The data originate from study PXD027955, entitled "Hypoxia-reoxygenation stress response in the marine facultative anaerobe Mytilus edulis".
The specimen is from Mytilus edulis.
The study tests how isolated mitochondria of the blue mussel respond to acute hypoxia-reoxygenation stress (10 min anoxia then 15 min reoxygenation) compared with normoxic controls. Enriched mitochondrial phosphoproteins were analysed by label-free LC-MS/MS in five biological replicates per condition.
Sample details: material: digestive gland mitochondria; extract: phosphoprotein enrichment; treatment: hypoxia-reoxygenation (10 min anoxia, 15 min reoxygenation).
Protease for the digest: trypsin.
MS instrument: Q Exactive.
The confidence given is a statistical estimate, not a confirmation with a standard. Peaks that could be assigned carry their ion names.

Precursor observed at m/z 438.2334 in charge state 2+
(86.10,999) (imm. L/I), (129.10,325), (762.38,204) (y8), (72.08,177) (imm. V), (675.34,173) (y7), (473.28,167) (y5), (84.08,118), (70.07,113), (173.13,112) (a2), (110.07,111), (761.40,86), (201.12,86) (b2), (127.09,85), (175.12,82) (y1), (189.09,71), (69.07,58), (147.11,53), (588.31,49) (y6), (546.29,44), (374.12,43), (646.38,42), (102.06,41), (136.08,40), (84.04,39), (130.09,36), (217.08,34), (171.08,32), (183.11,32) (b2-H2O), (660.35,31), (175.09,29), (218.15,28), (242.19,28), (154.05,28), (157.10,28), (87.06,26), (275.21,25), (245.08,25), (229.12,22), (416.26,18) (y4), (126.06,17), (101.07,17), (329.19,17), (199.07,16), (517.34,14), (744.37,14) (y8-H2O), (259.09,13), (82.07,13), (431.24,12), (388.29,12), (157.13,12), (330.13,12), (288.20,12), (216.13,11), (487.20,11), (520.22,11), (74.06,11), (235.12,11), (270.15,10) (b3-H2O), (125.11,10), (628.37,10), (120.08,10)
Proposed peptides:
1. ISSDGAVAR | secure
Modified residues: none | Chemical formula: C35H62N12O14 | Mass error: +1.6 ppm | Intensity explained: 53% | Protein's organism: Mytilus edulis | Stretches of unproven order: A6-A8